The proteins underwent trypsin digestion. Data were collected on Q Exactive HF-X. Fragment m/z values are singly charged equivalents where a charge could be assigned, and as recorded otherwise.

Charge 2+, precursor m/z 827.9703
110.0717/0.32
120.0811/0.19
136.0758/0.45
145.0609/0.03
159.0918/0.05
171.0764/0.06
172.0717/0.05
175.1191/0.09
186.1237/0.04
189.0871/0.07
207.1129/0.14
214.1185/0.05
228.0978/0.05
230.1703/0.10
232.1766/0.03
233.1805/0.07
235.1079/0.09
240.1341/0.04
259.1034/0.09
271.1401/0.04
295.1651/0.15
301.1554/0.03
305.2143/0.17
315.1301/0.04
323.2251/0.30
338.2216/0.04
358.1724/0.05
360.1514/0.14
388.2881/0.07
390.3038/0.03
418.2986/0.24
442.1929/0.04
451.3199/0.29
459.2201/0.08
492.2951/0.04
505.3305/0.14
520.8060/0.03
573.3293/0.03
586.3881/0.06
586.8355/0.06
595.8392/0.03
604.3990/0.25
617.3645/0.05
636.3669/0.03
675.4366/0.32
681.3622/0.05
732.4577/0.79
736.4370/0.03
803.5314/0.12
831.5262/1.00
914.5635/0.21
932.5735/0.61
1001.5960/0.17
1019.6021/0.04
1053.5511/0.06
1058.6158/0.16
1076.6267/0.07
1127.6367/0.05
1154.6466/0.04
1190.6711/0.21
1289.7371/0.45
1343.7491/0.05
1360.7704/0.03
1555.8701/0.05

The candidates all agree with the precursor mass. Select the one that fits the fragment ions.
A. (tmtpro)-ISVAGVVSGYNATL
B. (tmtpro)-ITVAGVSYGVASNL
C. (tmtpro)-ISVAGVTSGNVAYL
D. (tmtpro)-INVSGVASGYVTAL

(C)
Totals of matched b and y ions: 6 for A, 2 for B, 13 for C and 1 for D.

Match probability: 0.99
Ion assignments:
Imm-Y 136.0758
SG internal 145.0609
TS-H2O internal 171.0764
GN internal 172.0717
NV-CO internal 186.1237
TS internal 189.0871
AY-CO internal 207.1129
NV internal 214.1185
AY internal 235.1079
SGN internal 259.1034
GNV internal 271.1401
y2 295.1651
intact tag 305.2143
SGNV internal 358.1724
TSGN internal 360.1514
a1 390.3038
b1 418.2986
b2 505.3305
b3-H2O 586.3881
b3 604.3990
b4 675.4366
b5 732.4577
a6 803.5314
b6 831.5262
b7-H2O 914.5635
b7 932.5735
b8-H2O 1001.5960
b8 1019.6021
b9-H2O 1058.6158
b9 1076.6267
b10 1190.6711
b11 1289.7371
b12-NH3 1343.7491
b12 1360.7704